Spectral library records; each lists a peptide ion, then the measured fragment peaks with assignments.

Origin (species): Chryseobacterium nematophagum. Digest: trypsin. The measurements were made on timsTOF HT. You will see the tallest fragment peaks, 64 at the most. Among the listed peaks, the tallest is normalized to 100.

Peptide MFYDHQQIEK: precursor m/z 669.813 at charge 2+
[251.122 5] (a2)
[258.144 1] (y2-H2O)
[279.115 2] (b2)
[288.202 1]
[355.161 2]
[414.200 3]
[427.720 2]
[427.729 1]
[499.283 2] (y4-H2O)
[500.278 1] (y4-NH3)
[501.325 2]
[517.301 2] (y4)
[518.242 1]
[521.757 1] (y8-H2O++)
[540.770 1]
[541.272 2]
[557.209 1] (b4)
[561.243 3]
[571.319 4]
[612.248 1]
[612.260 2]
[616.353 2]
[622.291 1]
[628.341 2] (y5-NH3)
[645.359 4] (y5)
[651.818 1]
[661.300 2] (prec-NH3++)
[666.274 2] (a5)
[672.272 3]
[686.346 1]
[694.263 3] (b5)
[729.435 3]
[757.386 3]
[782.412 5] (y6)
[782.422 4]
[785.361 2]
[822.318 2]
[822.325 5] (b6)
[827.433 1]
[854.437 12]
[865.448 3]
[897.442 9] (y7)
[914.406 2]
[925.488 3]
[928.479 1]
[950.377 4] (b7)
[950.394 3]
[1024.474 1]
[1033.571 3]
[1060.505 6] (y8)
[1060.508 22]
[1063.469 3] (b8)
[1080.562 2]
[1192.514 3] (b9)
[1207.582 15] (y9)
[1273.586 1]
[1277.608 2]
[1302.590 3]
[1304.646 2]
[1320.617 8]
[1320.647 1]
[1322.595 4]
[1322.679 7]
[1338.619 100] (prec)
Chance of being right: 99%